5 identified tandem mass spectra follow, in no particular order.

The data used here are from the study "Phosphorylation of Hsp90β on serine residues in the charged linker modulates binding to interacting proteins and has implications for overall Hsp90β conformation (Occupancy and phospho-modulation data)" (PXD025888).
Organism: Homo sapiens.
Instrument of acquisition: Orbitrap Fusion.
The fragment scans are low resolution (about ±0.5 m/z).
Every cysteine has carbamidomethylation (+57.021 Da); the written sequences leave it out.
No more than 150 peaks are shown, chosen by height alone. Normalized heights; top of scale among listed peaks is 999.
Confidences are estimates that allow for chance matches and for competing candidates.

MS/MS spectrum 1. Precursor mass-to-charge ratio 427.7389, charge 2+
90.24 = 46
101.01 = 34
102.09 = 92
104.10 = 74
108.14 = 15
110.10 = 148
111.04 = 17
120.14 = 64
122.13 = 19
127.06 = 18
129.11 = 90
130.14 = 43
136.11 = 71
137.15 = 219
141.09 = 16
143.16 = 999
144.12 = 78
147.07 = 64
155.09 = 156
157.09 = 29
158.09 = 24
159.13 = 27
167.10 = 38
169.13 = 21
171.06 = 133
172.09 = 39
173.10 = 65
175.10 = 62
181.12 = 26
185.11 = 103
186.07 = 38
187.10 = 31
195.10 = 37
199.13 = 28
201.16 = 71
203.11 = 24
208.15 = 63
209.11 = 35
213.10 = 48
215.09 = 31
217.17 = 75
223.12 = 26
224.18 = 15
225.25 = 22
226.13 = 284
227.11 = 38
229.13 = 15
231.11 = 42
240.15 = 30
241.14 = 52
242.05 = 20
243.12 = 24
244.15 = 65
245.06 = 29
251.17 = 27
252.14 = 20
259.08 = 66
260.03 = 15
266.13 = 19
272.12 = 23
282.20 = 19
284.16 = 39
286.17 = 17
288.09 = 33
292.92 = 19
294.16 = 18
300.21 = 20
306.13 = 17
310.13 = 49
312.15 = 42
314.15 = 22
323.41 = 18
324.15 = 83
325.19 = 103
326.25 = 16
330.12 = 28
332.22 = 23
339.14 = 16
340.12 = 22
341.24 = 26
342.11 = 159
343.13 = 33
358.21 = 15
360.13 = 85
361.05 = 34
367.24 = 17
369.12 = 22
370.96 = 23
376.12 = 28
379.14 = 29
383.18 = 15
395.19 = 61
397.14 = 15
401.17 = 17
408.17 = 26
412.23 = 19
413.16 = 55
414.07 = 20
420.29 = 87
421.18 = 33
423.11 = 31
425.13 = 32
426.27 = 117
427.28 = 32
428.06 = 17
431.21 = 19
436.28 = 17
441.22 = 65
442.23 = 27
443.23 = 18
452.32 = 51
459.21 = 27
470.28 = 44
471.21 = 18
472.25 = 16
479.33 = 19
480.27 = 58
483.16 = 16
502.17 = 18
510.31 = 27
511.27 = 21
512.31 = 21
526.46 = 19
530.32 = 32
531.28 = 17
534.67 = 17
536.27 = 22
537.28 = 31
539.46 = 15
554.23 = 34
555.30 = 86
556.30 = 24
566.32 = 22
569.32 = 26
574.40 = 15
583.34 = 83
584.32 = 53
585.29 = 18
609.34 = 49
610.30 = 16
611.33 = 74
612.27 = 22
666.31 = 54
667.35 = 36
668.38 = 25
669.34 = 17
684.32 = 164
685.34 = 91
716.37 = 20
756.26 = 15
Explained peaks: {"155.09": "y1+", "226.13": "y2+", "325.19": "y3+", "555.30": "y5+", "684.32": "y6+", "171.06": "b2+", "137.15": "y1-H2O+", "208.15": "y2-H2O+", "537.28": "y5-H2O+", "666.31": "y6-H2O+", "143.16": "a2+", "272.12": "a3+", "556.30": "y5+ iso1", "685.34": "y6+ iso1"}
Interpretation: GLEETVAK[Label:13C(6)15N(2)]
ID confidence: very high, 99%
Runners-up: none in contention
Modified residues: a heavy SILAC label on K8

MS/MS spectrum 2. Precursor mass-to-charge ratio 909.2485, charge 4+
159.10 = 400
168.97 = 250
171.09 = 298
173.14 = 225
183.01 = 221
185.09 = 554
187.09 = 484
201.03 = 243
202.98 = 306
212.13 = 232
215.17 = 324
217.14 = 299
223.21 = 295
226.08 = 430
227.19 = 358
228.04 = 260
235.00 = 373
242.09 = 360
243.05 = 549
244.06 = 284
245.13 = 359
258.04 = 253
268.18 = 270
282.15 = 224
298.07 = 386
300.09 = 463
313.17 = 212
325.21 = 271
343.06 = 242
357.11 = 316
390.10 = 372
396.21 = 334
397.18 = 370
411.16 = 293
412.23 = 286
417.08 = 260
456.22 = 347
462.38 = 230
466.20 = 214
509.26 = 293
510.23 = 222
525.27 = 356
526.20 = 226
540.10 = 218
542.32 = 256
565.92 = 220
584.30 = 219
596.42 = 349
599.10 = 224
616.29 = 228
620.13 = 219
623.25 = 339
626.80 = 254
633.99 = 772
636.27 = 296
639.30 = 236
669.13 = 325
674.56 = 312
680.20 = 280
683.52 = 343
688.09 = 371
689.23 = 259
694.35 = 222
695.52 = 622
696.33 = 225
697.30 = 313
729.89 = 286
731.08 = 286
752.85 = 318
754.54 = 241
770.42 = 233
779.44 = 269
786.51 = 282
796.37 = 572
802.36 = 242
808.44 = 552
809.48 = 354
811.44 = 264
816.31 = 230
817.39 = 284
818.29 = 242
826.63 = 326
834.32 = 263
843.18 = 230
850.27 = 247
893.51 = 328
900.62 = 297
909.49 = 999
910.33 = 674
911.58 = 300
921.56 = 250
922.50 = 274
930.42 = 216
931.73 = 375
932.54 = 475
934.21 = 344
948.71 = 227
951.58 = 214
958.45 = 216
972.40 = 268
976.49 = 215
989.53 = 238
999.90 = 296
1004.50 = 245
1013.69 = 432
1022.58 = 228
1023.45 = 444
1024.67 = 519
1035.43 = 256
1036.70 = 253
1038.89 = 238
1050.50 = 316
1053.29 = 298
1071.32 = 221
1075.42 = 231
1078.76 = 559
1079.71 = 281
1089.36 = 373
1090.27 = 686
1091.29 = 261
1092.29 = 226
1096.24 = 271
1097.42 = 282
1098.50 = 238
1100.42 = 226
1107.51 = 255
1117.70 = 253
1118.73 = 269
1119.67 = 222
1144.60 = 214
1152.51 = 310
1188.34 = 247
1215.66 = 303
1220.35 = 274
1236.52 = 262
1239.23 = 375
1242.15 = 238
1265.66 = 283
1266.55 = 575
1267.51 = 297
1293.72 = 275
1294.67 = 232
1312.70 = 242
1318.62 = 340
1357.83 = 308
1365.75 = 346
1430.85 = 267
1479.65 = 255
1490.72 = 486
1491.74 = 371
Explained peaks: {"268.18": "y2+", "325.21": "y3+", "396.21": "y4+", "509.26": "y5+", "596.42": "y6+", "695.52": "y7+", "808.44": "y8+", "921.56": "y9+", "1293.72": "y12+", "893.51": "y16++", "958.45": "y17++", "1078.76": "y19++", "1242.15": "y22++", "584.30": "b5+", "697.30": "b6+", "796.37": "b7+", "1023.45": "b9+", "1266.55": "b11+", "202.98": "a2+", "696.33": "y7+ iso1", "809.48": "y8+ iso1", "1267.51": "b11+ iso1", "1294.67": "y12+ iso1"}
Interpretation: VMDTHLVNIQDVILQENLEK[Label:13C(6)15N(2)]EDQILVSLAGLK[Label:13C(6)15N(2)]
ID confidence: very high, 99%
Runners-up: none in contention
Modified residues: a heavy SILAC label on K20 and a heavy SILAC label on K32

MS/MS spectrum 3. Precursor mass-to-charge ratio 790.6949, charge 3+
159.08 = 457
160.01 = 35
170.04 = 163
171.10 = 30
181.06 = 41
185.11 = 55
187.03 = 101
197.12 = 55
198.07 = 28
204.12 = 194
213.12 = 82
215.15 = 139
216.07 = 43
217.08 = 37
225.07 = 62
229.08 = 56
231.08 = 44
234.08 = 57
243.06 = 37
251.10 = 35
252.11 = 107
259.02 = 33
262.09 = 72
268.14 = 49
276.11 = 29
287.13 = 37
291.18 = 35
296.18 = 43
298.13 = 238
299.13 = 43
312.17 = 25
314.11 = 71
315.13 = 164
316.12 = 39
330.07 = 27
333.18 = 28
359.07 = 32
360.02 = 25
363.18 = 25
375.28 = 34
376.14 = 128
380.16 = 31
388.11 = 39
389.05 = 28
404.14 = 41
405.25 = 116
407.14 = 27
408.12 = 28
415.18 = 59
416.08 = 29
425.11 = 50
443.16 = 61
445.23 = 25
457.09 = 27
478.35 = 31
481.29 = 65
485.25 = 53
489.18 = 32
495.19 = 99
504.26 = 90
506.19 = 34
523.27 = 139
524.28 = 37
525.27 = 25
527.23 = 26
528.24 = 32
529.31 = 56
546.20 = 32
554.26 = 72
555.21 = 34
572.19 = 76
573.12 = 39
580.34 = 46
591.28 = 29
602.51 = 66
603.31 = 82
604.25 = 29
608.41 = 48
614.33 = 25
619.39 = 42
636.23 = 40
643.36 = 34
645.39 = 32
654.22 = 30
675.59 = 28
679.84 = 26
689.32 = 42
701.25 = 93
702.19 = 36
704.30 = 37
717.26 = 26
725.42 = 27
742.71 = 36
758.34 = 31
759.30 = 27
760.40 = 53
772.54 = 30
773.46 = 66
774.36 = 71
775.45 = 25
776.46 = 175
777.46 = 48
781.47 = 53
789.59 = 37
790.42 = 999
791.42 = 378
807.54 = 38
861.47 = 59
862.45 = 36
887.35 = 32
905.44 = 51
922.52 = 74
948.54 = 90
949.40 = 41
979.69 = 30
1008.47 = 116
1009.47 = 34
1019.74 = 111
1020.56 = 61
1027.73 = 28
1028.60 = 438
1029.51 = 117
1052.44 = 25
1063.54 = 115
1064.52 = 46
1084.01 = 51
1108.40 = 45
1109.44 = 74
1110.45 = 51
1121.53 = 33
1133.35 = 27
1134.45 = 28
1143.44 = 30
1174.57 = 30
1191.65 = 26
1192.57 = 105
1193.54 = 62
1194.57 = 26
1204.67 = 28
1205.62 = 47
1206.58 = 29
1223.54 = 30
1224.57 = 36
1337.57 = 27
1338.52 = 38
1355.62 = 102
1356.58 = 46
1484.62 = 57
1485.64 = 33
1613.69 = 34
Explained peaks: {"291.18": "y2+", "405.25": "y3+", "504.26": "y4+", "603.31": "y5+", "774.36": "y7+", "861.47": "y8+", "948.54": "y9+", "1063.54": "y10+", "1192.57": "y11+", "1355.62": "y12+", "1484.62": "y13+", "1613.69": "y14+", "807.54": "y14++", "922.52": "y16++", "1028.60": "y18++", "315.13": "b2+", "527.23": "b4+", "654.22": "b10++", "1108.40": "b19++", "523.27": "y10-H2O++", "1174.57": "y11-H2O+", "298.13": "b2-NH3+", "287.13": "a2+", "159.08": "Imm-W", "604.25": "y5+ iso1", "775.45": "y7+ iso1", "862.45": "y8+ iso1", "949.40": "y9+ iso1", "1064.52": "y10+ iso1", "1193.54": "y11+ iso1", "1356.58": "y12+ iso1", "1485.64": "y13+ iso1"}
Interpretation: WQPDTEEEYEDSSGNVVNK[Label:13C(6)15N(2)]K[Label:13C(6)15N(2)]
ID confidence: very high, 99%
Runners-up: none in contention
Modified residues: a heavy SILAC label on K19 and a heavy SILAC label on K20

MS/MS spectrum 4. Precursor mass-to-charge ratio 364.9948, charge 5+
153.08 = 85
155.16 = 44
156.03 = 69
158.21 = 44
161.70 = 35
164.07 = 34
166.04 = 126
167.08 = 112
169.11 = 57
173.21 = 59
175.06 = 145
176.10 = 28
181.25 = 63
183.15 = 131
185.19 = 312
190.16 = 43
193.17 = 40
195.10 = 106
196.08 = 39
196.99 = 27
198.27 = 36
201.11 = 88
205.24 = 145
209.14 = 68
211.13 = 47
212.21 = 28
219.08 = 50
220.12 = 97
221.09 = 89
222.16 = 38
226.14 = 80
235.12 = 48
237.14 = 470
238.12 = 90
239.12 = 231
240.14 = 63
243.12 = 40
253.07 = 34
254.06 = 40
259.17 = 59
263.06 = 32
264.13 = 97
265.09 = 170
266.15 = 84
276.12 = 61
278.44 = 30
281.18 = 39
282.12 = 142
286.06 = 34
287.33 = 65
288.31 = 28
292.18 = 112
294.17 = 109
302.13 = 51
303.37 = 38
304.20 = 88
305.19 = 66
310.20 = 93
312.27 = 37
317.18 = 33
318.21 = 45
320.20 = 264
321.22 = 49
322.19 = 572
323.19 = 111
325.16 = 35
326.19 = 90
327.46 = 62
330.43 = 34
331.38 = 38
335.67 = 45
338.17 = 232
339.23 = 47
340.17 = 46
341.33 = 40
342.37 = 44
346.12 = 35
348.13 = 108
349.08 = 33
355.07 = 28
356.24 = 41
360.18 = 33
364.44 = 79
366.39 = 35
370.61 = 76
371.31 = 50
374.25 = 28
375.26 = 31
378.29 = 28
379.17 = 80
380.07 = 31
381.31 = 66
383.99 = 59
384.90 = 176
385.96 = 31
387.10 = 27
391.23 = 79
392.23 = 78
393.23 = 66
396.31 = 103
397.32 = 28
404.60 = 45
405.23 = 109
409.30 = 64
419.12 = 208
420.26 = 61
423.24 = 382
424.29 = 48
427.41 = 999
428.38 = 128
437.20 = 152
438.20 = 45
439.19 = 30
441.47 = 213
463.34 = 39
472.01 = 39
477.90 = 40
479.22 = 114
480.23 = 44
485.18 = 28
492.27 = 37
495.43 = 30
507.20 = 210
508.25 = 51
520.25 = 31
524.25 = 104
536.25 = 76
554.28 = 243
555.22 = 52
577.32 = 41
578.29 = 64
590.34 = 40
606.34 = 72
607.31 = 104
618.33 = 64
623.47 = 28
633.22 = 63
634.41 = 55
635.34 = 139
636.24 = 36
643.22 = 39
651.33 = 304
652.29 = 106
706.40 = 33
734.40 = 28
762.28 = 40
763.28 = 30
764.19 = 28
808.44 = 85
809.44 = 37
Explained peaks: {"185.19": "y1+", "322.19": "y2+", "423.24": "y3+", "554.28": "y4+", "237.14": "b2+", "338.17": "b3+", "437.20": "b4+", "304.20": "y2-H2O+", "405.23": "y3-H2O+", "320.20": "b3-H2O+", "310.20": "a3+", "326.19": "b6++ or y5++", "651.33": "y5+ or b6+", "424.29": "y3+ iso1", "438.20": "b4+ iso1", "555.22": "y4+ iso1"}
Interpretation: VHTVVDR[Label:13C(6)15N(4)]PQQPMTHR[Label:13C(6)15N(4)]
ID confidence: very high, 99%
Runners-up: none in contention
Modified residues: a heavy SILAC label on R7 and a heavy SILAC label on R15

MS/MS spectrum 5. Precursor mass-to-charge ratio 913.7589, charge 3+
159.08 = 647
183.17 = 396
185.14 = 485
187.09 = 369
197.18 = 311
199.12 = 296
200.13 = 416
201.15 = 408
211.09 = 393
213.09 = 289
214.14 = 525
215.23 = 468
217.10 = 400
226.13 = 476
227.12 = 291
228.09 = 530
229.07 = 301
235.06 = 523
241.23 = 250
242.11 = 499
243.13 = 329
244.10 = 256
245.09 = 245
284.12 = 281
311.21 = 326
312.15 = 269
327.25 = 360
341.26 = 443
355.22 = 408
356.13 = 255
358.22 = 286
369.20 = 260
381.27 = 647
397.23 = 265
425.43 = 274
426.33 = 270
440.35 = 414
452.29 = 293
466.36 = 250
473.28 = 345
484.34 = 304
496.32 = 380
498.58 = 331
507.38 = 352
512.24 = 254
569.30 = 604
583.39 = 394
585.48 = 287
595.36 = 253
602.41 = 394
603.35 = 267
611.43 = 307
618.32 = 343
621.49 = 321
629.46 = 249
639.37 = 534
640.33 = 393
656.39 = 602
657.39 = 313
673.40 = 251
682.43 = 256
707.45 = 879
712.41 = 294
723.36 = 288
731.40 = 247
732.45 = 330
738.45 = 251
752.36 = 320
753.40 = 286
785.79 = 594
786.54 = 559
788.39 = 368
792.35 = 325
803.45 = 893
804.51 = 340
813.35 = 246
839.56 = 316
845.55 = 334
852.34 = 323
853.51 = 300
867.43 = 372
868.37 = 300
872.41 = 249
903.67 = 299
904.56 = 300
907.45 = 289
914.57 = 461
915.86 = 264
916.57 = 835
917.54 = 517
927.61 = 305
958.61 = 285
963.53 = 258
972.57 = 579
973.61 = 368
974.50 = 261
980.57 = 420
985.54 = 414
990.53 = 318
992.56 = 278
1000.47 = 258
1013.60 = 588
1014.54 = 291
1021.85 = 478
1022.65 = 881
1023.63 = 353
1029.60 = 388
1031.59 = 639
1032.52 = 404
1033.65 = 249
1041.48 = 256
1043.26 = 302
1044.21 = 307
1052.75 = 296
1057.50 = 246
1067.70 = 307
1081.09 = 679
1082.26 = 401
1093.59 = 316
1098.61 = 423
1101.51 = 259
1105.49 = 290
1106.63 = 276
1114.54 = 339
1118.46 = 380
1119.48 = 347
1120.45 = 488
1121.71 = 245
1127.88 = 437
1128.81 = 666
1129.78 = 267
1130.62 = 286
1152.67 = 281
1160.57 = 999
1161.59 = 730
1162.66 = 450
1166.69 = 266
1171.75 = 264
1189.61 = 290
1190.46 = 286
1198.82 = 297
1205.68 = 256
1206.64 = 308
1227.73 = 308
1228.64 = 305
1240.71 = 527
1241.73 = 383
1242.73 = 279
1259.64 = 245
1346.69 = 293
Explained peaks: {"185.14": "y1+", "242.11": "y2+", "341.26": "y3+", "440.35": "y4+", "569.30": "y5+", "656.39": "y6+", "803.45": "y7+", "916.57": "y8+", "1031.59": "y9+", "1160.57": "y10+", "1259.64": "y11+", "1346.69": "y12+", "738.45": "y13++", "226.13": "b2+", "355.22": "b3+", "731.40": "b6-H2O+", "1189.61": "b10-H2O+", "327.25": "a3+", "657.39": "y6+ iso1", "804.51": "y7+ iso1", "917.54": "y8+ iso1", "1032.52": "y9+ iso1", "1161.59": "y10+ iso1"}
Interpretation: QPEK[Label:13C(6)15N(2)]EEEEEAGESVEDIFSEVVGR[Label:13C(6)15N(4)]
ID confidence: very high, 99%
Runners-up: none in contention
Modified residues: a heavy SILAC label on K4 and a heavy SILAC label on R24